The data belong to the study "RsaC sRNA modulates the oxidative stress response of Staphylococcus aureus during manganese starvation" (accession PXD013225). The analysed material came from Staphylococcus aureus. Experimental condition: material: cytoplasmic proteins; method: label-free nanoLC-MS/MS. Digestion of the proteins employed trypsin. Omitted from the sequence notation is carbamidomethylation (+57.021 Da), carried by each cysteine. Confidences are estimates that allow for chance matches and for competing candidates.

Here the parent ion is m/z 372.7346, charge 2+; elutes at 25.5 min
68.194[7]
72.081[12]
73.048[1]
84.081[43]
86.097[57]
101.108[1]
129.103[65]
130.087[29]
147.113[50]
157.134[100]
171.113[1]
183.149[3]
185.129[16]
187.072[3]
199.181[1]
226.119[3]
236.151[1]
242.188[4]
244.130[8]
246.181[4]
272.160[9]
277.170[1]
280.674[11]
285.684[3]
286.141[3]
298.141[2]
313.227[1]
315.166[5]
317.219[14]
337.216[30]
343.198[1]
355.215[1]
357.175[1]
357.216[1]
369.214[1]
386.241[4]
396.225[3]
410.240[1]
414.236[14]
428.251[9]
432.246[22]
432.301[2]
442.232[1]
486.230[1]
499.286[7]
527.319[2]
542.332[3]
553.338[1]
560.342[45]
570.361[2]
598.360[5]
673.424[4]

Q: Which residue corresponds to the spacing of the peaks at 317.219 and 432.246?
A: Peak-to-peak difference 115.027; matches aspartate (D), residue mass 115.027.

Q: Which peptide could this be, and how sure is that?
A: ALKDAVK [99%]

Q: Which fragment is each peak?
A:
147.11	y1
246.18	y2
317.22	y3
432.25	y4
560.34	y5
280.67	y5++
673.42	y6
337.22	y6++
185.13	b2
313.23	b3
428.25	b4
499.29	b5
598.36	b6
129.10	y1-H2O
130.09	y1-NH3
414.24	y4-H2O
542.33	y5-H2O
272.16	y5-NH3++
410.24	b4-H2O
157.13	a2
570.36	a6
171.11	internal AV
187.07	internal DA
242.19	internal LK
244.13	internal KD
286.14	internal DAV
315.17	internal KDA
357.22	internal LKD
72.08	imm. V
84.08	imm. K-NH3
86.10	imm. L/I
101.11	imm. K

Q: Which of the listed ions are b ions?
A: b2, b3, b4, b5 and b6.

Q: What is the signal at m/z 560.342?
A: The peak at m/z 560.342 belongs to y5, i.e. the last 5 residues (KDAVK), charge 1+.

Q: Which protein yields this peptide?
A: DNA-binding protein HU (hup, Q99U17), residues 84 to 90.

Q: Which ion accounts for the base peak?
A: m/z: 157.134 | Ion: a2 | Description: the first 2 residues (AL), charge 1+, minus CO